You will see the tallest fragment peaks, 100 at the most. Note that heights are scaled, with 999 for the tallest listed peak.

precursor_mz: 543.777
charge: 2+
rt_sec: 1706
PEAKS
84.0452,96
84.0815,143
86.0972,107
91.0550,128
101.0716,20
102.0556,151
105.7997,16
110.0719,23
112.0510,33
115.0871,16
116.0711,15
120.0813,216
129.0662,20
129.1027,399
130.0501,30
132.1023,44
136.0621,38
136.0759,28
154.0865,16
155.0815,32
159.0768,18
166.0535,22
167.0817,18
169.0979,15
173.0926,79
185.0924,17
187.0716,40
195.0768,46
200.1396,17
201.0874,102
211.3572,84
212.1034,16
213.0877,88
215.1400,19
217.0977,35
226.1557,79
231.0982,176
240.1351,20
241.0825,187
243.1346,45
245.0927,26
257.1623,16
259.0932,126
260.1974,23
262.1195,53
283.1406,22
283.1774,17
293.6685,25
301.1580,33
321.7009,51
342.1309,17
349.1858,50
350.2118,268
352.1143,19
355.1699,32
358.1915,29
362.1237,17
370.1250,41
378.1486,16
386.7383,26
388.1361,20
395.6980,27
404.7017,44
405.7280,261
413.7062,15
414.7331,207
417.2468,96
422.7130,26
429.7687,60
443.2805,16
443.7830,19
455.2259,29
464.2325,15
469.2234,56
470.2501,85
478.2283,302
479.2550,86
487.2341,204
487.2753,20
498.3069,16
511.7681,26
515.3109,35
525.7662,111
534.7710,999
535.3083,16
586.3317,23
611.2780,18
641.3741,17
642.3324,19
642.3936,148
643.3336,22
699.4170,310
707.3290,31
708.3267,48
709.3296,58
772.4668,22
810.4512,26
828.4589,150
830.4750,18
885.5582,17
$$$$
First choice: EEEGPKREL [0.99]
Chemical formula: C45H75N13O18
Calculated monoisotopic mass: 1085.5353 Da
Protein's organism: Homo sapiens
Observed mass: 1085.539 Da
Residues whose order the peaks leave open: P5-K6
Peak identities: 132.10 = y(1), 417.25 = y(3), 642.39 = y(5), 321.70 = y(5)++, 699.42 = y(6), 350.21 = y(6)++, 828.46 = y(7), 414.73 = y(7)++, 479.26 = y(8)++, 259.09 = b(2), 388.14 = b(3), 413.71 = b(7)++, 478.23 = b(8)++, 243.13 = y(2)-H2O, 810.45 = y(7)-H2O, 405.73 = y(7)-H2O++, 470.25 = y(8)-H2O++, 241.08 = b(2)-H2O, 370.13 = b(3)-H2O, 404.70 = b(7)-H2O++, 469.22 = b(8)-H2O++, 102.06 = a(1), 231.10 = a(2), 534.77 = prec-H2O++, 155.08 = internal-GP, 159.08 = internal-EG-CO, 187.07 = internal-EG, 226.16 = internal-PK, 283.18 = internal-GPK, 84.05 = imm. E-H2O, 84.08 = imm. K-NH3, 86.10 = imm. L/I

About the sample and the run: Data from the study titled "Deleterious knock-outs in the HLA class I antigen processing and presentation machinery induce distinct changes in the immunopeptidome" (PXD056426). The sample was obtained from Homo sapiens. Experimental condition: strain: HAP1; material: cultured cells; extract: HLA class I immunopeptides (W6/32 immunoprecipitation). These peptides were analyzed without prior protease digestion. These are HCD spectra acquired on Q Exactive HF.